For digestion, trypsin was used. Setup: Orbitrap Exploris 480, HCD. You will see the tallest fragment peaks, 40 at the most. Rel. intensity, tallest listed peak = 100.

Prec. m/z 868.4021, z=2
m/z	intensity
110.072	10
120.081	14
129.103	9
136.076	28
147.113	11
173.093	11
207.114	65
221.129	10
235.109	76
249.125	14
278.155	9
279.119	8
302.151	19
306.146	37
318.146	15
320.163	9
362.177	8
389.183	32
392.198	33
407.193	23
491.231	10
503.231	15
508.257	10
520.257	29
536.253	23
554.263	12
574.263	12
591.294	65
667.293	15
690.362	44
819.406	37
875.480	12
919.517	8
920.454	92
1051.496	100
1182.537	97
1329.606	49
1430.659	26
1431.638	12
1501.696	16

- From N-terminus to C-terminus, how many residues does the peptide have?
  15 residues in total.

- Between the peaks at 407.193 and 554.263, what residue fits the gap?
  The observed gap, 147.070, agrees with the residue mass of phenylalanine (F), 147.068.

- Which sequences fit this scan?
  AYATFMMTEVAQNMK
Reliability: 99%

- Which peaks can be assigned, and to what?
  147.113 y1 +K
278.155 y2 +M
392.198 y3 +N
520.257 y4 +Q
591.294 y5 +A
690.362 y6 +V
819.406 y7 +E
920.454 y8 +T
1051.496 y9 +M
1182.537 y10 +M
1329.606 y11 +F
1430.659 y12 +T
1501.696 y13 +A
235.109 b2 +AY
306.146 b3 +A
407.193 b4 +T
554.263 b5 +F
129.103 y1-H2O
503.231 y4-NH3
574.263 y5-NH3
389.183 b4-H2O
536.253 b5-H2O
667.293 b6-H2O
207.114 a2
173.093 internal-AT
221.129 internal-TF-CO
249.125 internal-TF
279.119 internal-FM
302.151 internal-ATF-H2O
320.163 internal-ATF
120.081 imm. F
136.076 imm. Y

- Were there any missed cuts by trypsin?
  Count: 0.

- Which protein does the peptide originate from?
  UPF0033 domain-containing protein (MMP1634, Q6LWS2, Methanococcus maripaludis), residues 185 to 199.

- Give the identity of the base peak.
  m/z 1051.496 represents y9, namely the last 9 residues (MTEVAQNMK), charge 1+.